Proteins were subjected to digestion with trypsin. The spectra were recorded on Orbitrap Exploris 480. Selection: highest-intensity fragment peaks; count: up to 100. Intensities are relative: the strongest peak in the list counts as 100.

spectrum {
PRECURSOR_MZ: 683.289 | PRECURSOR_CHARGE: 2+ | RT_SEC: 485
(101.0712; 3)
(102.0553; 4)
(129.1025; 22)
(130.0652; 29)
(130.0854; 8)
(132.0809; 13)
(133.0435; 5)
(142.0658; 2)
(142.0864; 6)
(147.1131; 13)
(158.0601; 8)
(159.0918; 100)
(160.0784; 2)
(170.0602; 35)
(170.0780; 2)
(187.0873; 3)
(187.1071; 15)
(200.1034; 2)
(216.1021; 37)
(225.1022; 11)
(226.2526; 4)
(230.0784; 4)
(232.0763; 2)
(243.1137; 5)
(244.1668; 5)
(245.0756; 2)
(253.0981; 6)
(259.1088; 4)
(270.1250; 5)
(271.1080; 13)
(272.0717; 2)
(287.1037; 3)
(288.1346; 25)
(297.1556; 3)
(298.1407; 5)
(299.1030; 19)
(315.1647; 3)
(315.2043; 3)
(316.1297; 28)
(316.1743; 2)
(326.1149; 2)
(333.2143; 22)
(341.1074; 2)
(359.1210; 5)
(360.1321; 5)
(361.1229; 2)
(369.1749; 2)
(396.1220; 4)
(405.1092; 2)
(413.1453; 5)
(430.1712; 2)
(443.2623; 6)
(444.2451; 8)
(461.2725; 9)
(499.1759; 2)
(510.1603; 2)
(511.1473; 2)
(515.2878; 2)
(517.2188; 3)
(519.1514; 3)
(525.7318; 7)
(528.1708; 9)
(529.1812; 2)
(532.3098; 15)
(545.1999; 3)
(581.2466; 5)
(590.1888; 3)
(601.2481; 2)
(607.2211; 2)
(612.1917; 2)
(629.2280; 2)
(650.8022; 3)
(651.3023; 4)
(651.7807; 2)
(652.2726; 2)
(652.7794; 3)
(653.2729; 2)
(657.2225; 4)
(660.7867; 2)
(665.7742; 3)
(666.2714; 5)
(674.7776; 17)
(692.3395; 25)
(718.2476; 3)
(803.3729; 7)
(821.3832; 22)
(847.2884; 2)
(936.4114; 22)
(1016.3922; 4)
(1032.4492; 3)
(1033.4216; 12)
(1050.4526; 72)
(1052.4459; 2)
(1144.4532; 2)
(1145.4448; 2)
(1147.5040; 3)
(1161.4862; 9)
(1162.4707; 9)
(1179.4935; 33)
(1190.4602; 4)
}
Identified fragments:
* 159.09 = imm W
* 1050.45 = y8
* 1179.49 = y9
* 316.13 = b2
* 288.13 = a2
* 692.34 = y5
* 821.38 = y6
* 936.41 = y7
* 129.10 = y1-H2O
* 333.21 = y2
* 674.78 = prec-NH3²⁺
* 532.31 = y4
* 147.11 = y1
* 1033.42 = y8-NH3
* 1162.47 = y9-NH3
* 461.27 = y3
* 1161.49 = y9-H2O
* 528.17 = b4-NH3
* 444.25 = y3-NH3
* 130.09 = y1-NH3
* 525.73 = y8²⁺
* 803.37 = y6-H2O
* 443.26 = y3-H2O
* 581.25 = y9-H2O²⁺
* 359.12 = internal END
* 360.13 = internal C(cam)AQ
* 133.04 = imm C(cam)
* 413.15 = b3-NH3
* 102.06 = imm E
* 230.08 = internal ND
* 657.22 = b5-NH3
* 1032.45 = y8-H2O
* 315.20 = y2-H2O
* 545.20 = b4
* 517.22 = y8-NH3²⁺
* 101.07 = imm Q
* 519.15 = internal NDEC(cam)
* 315.16 = internal QK(cm)
* 341.11 = internal END-H2O
* 200.10 = internal AQ
* 430.17 = b3
* 515.29 = y4-NH3
* 245.08 = internal DE
* 232.08 = internal C(cam)A
* 405.11 = internal DEC(cam)
Candidate sequences:
1) WENDEC(cam)AQK(cm)K (confidence 0.75)
Observed mass: 1364.563 Da